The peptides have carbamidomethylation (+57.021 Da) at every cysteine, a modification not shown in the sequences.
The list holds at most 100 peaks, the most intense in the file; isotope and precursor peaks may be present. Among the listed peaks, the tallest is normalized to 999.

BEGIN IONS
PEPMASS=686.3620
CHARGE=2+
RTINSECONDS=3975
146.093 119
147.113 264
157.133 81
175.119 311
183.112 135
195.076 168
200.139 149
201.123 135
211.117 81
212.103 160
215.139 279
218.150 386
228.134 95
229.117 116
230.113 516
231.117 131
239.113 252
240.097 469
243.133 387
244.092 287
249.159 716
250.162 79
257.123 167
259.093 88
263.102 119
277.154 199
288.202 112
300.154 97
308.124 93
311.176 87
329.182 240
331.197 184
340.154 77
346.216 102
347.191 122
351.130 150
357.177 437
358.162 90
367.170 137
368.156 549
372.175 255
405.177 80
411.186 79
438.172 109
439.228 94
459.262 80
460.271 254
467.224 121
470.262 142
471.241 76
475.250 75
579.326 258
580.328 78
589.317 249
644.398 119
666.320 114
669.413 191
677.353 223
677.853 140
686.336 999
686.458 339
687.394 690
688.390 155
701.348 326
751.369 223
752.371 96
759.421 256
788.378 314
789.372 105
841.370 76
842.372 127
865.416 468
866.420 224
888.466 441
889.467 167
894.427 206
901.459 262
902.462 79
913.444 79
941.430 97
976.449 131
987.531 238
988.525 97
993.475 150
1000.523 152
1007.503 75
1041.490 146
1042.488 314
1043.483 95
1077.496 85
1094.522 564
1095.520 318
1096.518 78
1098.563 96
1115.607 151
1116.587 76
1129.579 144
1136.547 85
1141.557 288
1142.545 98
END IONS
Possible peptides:
#1 QQQVEAVELEAK (confidence 99%)
PTMs: none
Elemental formula: C58H98N16O22
Monoisotopic mass: 1370.7042 Da
Mass error: +3.9 ppm
Matched intensity: 32%
Organism: Homo sapiens
Neutral mass: 1370.709 Da
Annotated peaks: 147.113 (y1), 200.139 (y2-H2O), 201.123 (y2-NH3), 218.150 (y2), 239.113 (b2-H2O), 240.097 (b2-NH3), 257.123 (b2), 300.154 (VEA internal), 329.182 (y3-H2O), 347.191 (y3), 357.177 (QVE internal), 367.170 (b3-H2O), 368.156 (b3-NH3), 372.175 (ELE internal), 460.271 (y4), 467.224 (b4-NH3), 471.241 (VELE internal), 589.317 (y5), 666.320 (b6-H2O), 677.353 (p-H2O^2), 677.853 (p-H2O^2 isotope), 759.421 (y7), 888.466 (y8), 889.467 (y8 isotope), 894.427 (b8-H2O), 987.531 (y9), 1007.503 (b9-H2O), 1098.563 (y10-NH3), 1136.547 (b10-H2O)

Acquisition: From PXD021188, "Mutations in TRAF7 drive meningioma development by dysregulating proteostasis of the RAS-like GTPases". The sample material stems from Homo sapiens. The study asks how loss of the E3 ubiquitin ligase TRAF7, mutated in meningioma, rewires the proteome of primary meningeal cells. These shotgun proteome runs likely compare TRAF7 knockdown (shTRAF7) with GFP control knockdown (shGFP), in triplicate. Sample details: material: primary meningeal cells; extract: tryptic digest, total proteome. enzyme=trypsin. Instrument of acquisition: Q Exactive HF.